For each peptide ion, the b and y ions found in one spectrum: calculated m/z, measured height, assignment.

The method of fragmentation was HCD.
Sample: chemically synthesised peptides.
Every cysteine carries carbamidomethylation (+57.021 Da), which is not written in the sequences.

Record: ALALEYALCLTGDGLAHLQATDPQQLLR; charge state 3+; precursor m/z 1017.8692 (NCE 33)
* 175.119 | 18 [y_1]
* 185.128 | 31 [b_2]
* 256.166 | 30 [b_3]
* 288.203 | 4 [y_2]
* 369.250 | 5 [b_4]
* 401.287 | 4 [y_3]
* 498.292 | 4 [b_5]
* 661.356 | 7 [b_6]
* 710.389 | 5 [y_12 2+]
* 732.393 | 8 [b_7]
* 754.457 | 100 [y_6]
* 830.960 | 9 [y_15 2+]
* 869.484 | 4 [y_7]
* 888.474 | 3 [y_16 2+]
* 916.984 | 7 [y_17 2+]
* 967.508 | 14 [y_18 2+]
* 970.532 | 10 [y_8]
* 1024.050 | 7 [y_19 2+]
* 1041.569 | 12 [y_9]
* 1104.066 | 14 [y_20 2+]
* 1160.608 | 17 [y_21 2+]
* 1169.627 | 21 [y_10]
* 1196.126 | 10 [y_22 2+]
* 1277.658 | 11 [y_23 2+]
* 1282.711 | 15 [y_11]
* 1342.179 | 4 [y_24 2+]
* 1419.770 | 13 [y_12]
* 1490.782 | 8 [y_27 2+]
* 1490.807 | 8 [y_13]
* 1660.913 | 4 [y_15]

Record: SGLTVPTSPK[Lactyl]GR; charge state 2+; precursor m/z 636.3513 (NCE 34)
* 145.061 | 1 [b_2]
* 175.119 | 9 [y_1]
* 232.140 | 1 [y_2]
* 258.145 | 6 [b_3]
* 359.193 | 13 [b_4]
* 359.198 | 13 [y_6 2+]
* 407.725 | 5 [y_7 2+]
* 458.261 | 2 [b_5]
* 529.309 | 5 [y_4]
* 616.341 | 3 [y_5]
* 717.389 | 3 [y_6]
* 814.442 | 100 [y_7]
* 913.510 | 6 [y_8]
* 1014.558 | 4 [y_9]

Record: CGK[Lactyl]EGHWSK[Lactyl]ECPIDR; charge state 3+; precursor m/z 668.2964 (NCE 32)
* 175.119 | 100 [y_1]
* 250.645 | 3 [y_4 2+]
* 290.146 | 12 [y_2]
* 403.230 | 2 [y_3]
* 418.175 | 4 [b_3]
* 500.283 | 49 [y_4]
* 547.218 | 8 [b_4]
* 607.767 | 4 [b_9 2+]
* 752.303 | 3 [b_11 2+]
* 921.926 | 18 [y_14 2+]
* 989.472 | 14 [y_7]
* 1076.504 | 1 [y_8]

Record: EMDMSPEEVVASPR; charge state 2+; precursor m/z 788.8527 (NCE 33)
* 175.119 | 13 [y_1]
* 261.090 | 3 [b_2]
* 272.172 | 5 [y_2]
* 359.204 | 8 [y_3]
* 376.117 | 16 [b_3]
* 430.241 | 13 [y_4]
* 492.261 | 6 [y_9 2+]
* 529.309 | 12 [y_5]
* 628.378 | 14 [y_6]
* 757.420 | 15 [y_7]
* 886.463 | 8 [y_8]
* 983.516 | 100 [y_9]
* 1070.548 | 46 [y_10]
* 1201.588 | 11 [y_11]
* 1316.615 | 14 [y_12]

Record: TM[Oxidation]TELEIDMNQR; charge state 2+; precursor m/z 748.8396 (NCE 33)
* 175.119 | 32 [y_1]
* 249.090 | 69 [b_2]
* 303.178 | 8 [y_2]
* 350.138 | 22 [b_3]
* 417.220 | 12 [y_3]
* 453.211 | 3 [y_7 2+]
* 479.181 | 16 [b_4]
* 548.261 | 60 [y_4]
* 592.265 | 4 [b_5]
* 663.288 | 56 [y_5]
* 721.307 | 2 [b_6]
* 776.372 | 65 [y_6]
* 905.415 | 87 [y_7]
* 1018.499 | 82 [y_8]
* 1147.541 | 40 [y_9]
* 1248.589 | 100 [y_10]

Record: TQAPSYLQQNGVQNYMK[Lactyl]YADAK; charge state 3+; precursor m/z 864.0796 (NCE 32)
* 147.113 | 27 [y_1]
* 218.150 | 27 [y_2]
* 230.114 | 100 [b_2]
* 301.151 | 57 [b_3]
* 333.177 | 21 [y_3]
* 384.200 | 2 [y_6 2+]
* 398.203 | 4 [b_4]
* 404.214 | 22 [y_4]
* 449.721 | 5 [y_7 2+]
* 485.235 | 5 [b_5]
* 531.252 | 5 [y_8 2+]
* 567.277 | 34 [y_5]
* 588.274 | 1 [y_9 2+]
* 648.299 | 21 [b_6]
* 652.303 | 2 [y_10 2+]
* 761.383 | 14 [b_7]
* 767.393 | 15 [y_6]
* 787.369 | 3 [y_13 2+]
* 851.399 | 8 [y_14 2+]
* 889.441 | 19 [b_8]
* 898.434 | 36 [y_7]
* 971.970 | 5 [y_16 2+]
* 1017.500 | 3 [b_9]
* 1053.502 | 1 [y_17 2+]
* 1061.497 | 23 [y_8]
* 1175.540 | 34 [y_9]
* 1188.564 | 4 [b_11]
* 1303.599 | 32 [y_10]
* 1402.667 | 4 [y_11]
* 1459.689 | 2 [y_12]
* 1701.790 | 1 [y_14]